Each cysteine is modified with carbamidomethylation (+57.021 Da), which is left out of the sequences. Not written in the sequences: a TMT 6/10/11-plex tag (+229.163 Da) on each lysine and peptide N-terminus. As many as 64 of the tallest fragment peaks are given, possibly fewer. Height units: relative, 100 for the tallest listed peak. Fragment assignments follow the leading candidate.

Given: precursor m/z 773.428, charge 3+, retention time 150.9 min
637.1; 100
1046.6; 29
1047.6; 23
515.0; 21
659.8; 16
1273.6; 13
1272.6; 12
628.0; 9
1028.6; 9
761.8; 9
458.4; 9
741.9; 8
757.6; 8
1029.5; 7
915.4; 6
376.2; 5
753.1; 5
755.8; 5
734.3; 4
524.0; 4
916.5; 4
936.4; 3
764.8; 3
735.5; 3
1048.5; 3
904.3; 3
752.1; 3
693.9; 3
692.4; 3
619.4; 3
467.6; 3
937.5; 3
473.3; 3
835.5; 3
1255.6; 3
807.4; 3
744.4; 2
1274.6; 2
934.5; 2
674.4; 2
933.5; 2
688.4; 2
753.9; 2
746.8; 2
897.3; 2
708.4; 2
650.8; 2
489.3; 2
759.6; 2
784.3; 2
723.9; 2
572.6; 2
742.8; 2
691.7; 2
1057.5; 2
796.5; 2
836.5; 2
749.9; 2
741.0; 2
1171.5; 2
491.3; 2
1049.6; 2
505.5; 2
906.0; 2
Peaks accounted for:
376.2  y1 +K
619.4  y3 +QD
734.3  y4 +D
835.5  y5 +T
936.4  y6 +T
1272.6  y10
637.1  y10++
674.4  b4
933.5  b7 +SAT
1046.6  b8 +L
473.3  y2-H2O
1255.6  y10-NH3
628.0  y10-H2O++
915.4  b7-H2O
1028.6  b8-H2O
916.5  b7-H2O 13C
1029.5  b8-H2O 13C
1047.6  b8 13C
Possible peptides:
1. MLSLSATLPPAATTDQDK [very high]
Bonds covered: 8 of 17
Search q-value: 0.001
Order not fixed by the main ion series: M1-L4, S5-T7, P9-A12, Q16-D17

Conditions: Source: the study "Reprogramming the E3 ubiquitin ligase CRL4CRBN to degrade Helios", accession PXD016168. The origin of the sample is Homo sapiens. Sample details: run type: fraction series; strain: Jurkat; material: cells; health: T-cell acute lymphoblastic leukemia cell line; time: 4 hours; tmt channels: vehicle (DMSO) x3, ALV1 1 µM, ALV2 1 µM; fraction: 4. Protease for the digest: trypsin. Instrument = Orbitrap Fusion Lumos; fragmentation = CID. MS2 resolution: low (0.5 m/z tolerance).